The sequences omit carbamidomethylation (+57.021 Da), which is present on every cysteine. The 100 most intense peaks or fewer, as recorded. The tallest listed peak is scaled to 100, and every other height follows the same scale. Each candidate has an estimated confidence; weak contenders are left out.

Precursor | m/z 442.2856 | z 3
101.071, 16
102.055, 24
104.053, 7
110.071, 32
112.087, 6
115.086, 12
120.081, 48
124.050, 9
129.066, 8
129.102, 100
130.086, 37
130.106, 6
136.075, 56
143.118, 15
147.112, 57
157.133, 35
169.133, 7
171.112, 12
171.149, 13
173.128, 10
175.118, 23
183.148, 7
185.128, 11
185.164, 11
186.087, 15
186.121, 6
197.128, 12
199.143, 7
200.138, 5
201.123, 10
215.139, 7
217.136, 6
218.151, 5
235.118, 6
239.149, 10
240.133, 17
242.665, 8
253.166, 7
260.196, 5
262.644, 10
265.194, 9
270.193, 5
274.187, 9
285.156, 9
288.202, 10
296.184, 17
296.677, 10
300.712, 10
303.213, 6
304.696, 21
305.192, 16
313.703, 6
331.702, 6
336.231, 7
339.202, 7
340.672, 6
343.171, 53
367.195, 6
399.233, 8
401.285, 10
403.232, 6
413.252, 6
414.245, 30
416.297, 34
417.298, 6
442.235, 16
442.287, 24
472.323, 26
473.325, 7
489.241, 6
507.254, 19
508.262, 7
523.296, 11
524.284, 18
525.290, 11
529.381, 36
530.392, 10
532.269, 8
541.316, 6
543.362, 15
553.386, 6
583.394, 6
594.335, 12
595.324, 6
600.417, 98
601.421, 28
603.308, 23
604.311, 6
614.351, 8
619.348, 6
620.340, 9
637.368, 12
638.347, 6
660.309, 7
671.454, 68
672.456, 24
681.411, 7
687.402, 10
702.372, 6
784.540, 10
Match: QKVGQIAAIIRK [99%]
Modified residues: none; Elemental formula: C59H109N19O15; Theoretical neutral mass: 1323.8351 Da; Precursor neutral mass: 1323.835 Da; Stretches of unproven order: Q1-G4
Fragment ions: 129.102 y1-18, 600.417 y5, 671.454 y6, 147.112 y1, 120.081 b2-18^2, 130.086 y1-17, 529.381 y4, 416.297 y3, 601.421 y5 isotope, 672.456 y6 isotope, 442.287 precursor^3, 524.284 b5-17, 240.133 b2-17, 101.071 a1, 637.368 b6-17, 523.296 b5-18, 525.290 b5-17 isotope, 239.149 b2-18, 784.540 y7, 262.644 b5-17^2, 300.712 y5^2, 265.194 y4^2, 285.156 internal VGQ, 336.231 y6^2, 339.202 b3-17, 413.252 b4, 112.087 immonium R-17, 130.106 y1-18 isotope, 417.298 y3 isotope, 303.213 y2, 583.394 y5-17, 200.138 y3-17^2

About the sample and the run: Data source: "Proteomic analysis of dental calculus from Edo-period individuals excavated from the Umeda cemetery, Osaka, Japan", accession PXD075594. Sample details: organism: Homo sapiens; material: dental calculus (archaeological). Protease: trypsin. MS/MS on Q Exactive Plus, fragmentation by HCD.